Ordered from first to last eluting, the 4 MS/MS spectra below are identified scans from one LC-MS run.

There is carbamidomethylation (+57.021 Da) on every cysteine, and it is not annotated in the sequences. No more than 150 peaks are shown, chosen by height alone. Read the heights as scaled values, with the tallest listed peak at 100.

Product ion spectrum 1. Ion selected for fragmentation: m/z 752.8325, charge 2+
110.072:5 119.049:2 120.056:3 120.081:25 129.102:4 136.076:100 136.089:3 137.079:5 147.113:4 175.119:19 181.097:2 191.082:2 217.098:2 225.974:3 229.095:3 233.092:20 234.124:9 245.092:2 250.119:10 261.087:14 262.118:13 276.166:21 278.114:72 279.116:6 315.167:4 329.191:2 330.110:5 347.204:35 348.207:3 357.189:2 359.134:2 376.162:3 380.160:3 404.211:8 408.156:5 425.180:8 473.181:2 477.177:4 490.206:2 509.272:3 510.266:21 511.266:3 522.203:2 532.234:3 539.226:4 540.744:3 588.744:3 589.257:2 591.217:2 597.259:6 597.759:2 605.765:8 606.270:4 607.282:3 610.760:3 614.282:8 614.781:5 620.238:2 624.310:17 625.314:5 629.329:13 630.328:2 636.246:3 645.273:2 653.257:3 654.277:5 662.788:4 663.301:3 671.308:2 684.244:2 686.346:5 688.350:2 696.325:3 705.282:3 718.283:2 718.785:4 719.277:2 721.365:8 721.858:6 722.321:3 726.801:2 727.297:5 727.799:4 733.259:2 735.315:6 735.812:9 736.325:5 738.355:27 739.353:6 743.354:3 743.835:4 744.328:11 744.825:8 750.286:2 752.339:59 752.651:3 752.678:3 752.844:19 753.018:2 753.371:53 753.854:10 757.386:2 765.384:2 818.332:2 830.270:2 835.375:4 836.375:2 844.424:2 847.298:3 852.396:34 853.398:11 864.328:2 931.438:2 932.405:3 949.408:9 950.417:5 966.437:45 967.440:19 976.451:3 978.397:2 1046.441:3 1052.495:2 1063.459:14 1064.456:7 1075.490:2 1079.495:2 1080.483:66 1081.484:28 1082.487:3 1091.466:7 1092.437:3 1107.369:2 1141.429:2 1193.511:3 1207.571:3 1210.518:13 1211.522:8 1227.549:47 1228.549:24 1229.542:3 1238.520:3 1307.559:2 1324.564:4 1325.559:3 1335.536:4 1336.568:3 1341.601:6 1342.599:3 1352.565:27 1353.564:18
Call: YNFNNNNNYATR 99%
Precursor error: +0.9 ppm
Peak labels:
imm(F): 120.081
imm(Y): 136.076
imm(Y) iso1: 137.079
y1: 175.119
internal NN: 229.095
internal NF-CO: 234.124
a2: 250.119
b2-NH3: 261.087
internal NF: 262.118
y2: 276.166
b2: 278.114
b2 iso1: 279.116
y3-H2O: 329.191
y3: 347.204
y3 iso1: 348.207
internal NFN: 376.162
b3-NH3: 408.156
b3: 425.180
internal NFNN: 490.206
y4: 510.266
y4 iso1: 511.266
b4-NH3: 522.203
y9-NH3²⁺: 532.234
b4: 539.226
y9²⁺: 540.744
y10-NH3²⁺: 605.765
y10-NH3²⁺ iso1: 606.270
y5-NH3: 607.282
y10²⁺: 614.282
y10²⁺ iso1: 614.781
y5: 624.310
y5 iso1: 625.314
b5-NH3: 636.246
y11-NH3²⁺: 662.788
y6: 738.355
y6 iso1: 739.353
b6-NH3: 750.286
y7-NH3: 835.375
y7-NH3 iso1: 836.375
y7: 852.396
y7 iso1: 853.398
b7-NH3: 864.328
y8-NH3: 949.408
y8-NH3 iso1: 950.417
y8: 966.437
y8 iso1: 967.440
y9-NH3: 1063.459
y9-NH3 iso1: 1064.456
y9: 1080.483
y9 iso1: 1081.484
y9 iso2: 1082.487
b9-NH3: 1141.429
y10-NH3: 1210.518
y10-NH3 iso1: 1211.522
y10: 1227.549
y10 iso1: 1228.549
y10 iso2: 1229.542
y11-NH3: 1324.564
y11-NH3 iso1: 1325.559
y11: 1341.601
y11 iso1: 1342.599

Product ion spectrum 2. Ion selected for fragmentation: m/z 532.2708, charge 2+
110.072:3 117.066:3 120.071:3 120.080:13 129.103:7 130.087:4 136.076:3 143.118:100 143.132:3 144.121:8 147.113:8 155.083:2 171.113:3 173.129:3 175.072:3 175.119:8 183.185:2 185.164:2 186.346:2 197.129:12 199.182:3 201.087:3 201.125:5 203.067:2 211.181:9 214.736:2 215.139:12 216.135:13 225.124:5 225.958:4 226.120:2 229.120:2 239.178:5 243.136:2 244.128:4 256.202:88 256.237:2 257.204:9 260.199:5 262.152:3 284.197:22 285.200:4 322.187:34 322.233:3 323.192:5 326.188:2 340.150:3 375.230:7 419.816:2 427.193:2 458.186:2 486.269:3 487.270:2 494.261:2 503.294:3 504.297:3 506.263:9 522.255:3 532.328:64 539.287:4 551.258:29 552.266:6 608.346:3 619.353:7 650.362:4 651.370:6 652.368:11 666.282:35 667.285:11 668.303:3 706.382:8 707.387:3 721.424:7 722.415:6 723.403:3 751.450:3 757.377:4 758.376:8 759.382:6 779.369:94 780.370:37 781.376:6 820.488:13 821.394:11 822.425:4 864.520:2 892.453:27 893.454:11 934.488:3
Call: ELDSLMDIK 90%
Precursor error: +0.3 ppm
Peak labels:
y1-H2O: 129.103
y1-NH3: 130.087
y1: 147.113
a2: 215.139
b2-H2O: 225.124
b2: 243.136
y2: 260.199
b3-H2O: 340.150
y3: 375.230
y4: 506.263
y5: 619.353
y6: 706.382
y6 iso1: 707.387
y7: 821.394
y8: 934.488

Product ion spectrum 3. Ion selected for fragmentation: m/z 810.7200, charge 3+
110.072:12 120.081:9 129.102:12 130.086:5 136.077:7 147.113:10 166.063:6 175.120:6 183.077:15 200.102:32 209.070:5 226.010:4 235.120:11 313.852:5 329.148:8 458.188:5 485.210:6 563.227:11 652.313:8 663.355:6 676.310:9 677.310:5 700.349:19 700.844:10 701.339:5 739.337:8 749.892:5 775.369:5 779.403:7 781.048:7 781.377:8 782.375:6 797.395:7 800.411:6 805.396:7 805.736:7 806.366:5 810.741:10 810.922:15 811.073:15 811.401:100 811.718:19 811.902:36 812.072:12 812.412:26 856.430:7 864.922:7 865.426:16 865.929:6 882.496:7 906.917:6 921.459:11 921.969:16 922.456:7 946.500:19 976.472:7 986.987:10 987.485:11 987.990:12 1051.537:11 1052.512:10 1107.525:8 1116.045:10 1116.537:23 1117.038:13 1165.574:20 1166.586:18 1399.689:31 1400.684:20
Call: AQEEMIETVPHPLDQDYSSLK 99%
Precursor error: -1.6 ppm
Peak labels:
imm(H): 110.072
y1-H2O: 129.102
y1-NH3: 130.086
imm(Y): 136.077
y1: 147.113
b2-NH3: 183.077
b2: 200.102
internal PH: 235.120
b3: 329.148
b4: 458.188
y12²⁺: 700.349
y12²⁺ iso1: 700.844
y18³⁺: 701.339
y13²⁺: 749.892
y14²⁺: 800.411
y15-NH3²⁺: 856.430
y15²⁺: 864.922
y16²⁺: 921.459
y17²⁺: 986.987
y17²⁺ iso1: 987.485
y17²⁺ iso2: 987.990
y19-NH3²⁺: 1107.525
y19²⁺: 1116.045
y10: 1165.574
y10 iso1: 1166.586
y12: 1399.689
y12 iso1: 1400.684

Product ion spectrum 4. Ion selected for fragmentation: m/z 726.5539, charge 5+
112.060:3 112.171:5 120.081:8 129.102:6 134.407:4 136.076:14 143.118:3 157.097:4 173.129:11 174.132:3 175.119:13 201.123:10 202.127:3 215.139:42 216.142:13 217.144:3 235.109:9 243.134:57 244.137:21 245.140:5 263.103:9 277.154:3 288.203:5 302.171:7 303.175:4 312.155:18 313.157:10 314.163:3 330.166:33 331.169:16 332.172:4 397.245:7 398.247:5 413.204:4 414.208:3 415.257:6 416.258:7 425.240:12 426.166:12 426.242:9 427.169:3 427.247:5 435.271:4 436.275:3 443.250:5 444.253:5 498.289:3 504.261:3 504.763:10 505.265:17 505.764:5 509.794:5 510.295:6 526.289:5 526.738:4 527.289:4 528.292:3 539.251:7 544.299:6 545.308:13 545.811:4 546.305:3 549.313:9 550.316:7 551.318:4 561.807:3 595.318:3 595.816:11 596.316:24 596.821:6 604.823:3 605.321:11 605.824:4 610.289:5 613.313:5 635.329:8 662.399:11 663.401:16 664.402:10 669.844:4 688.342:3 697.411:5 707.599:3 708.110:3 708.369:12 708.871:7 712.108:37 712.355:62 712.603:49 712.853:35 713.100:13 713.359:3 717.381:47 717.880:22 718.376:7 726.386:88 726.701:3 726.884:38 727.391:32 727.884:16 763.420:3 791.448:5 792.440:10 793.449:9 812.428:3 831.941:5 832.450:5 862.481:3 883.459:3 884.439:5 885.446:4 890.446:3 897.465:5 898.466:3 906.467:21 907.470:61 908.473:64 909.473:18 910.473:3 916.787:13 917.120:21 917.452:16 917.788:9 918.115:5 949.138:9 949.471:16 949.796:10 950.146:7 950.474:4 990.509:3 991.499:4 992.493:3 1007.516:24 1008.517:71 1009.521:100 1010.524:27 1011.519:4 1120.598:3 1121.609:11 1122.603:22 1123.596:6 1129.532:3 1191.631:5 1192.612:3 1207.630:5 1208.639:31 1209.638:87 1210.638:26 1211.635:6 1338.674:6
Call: DFYLASSPPDSFLEEHMTSSGAAVAGVVKPHPER 90%
Precursor error: +0.7 ppm
Peak labels:
imm(F): 120.081
imm(Y): 136.076
y1: 175.119
a2: 235.109
b2: 263.103
b3: 426.166
b3 iso1: 427.169
y9²⁺: 509.794
y9²⁺ iso1: 510.295
b4: 539.251
y10²⁺: 545.308
y10²⁺ iso1: 545.811
b5: 610.289
y5: 635.329
y6: 763.420
y17²⁺: 831.941
y17²⁺ iso1: 832.450
y7: 862.481
y25³⁺: 884.439
y18²⁺: 897.465
y26³⁺: 916.787
y26³⁺ iso1: 917.120
y26³⁺ iso2: 917.452
y26³⁺ iso3: 917.788
y27³⁺: 949.138
y27³⁺ iso1: 949.471
Probably co-isolated: LESLTDEINFLR, 2+, precursor 725.38. Ions: b2 243.134, y2 288.203, b3 330.166, y3 435.271, b4 443.250, b5 544.299, y4 549.313, y5 662.399, y7 906.467, y8 1007.516, y9 1120.598, y10 1207.630

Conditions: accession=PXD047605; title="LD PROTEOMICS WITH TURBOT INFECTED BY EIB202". The sample originates from Scophthalmus maximus. Turbot were injected intraperitoneally with PBS, live Edwardsiella piscicida EIB202, or inactivated EIB202 to test how immune stimulation changes the liver lipid droplet proteome. Liver lipid droplets were isolated 48 hours after injection and analysed by label-free quantitative proteomics. enzyme=trypsin. Fragmentation: HCD; instrument: Q Exactive HF.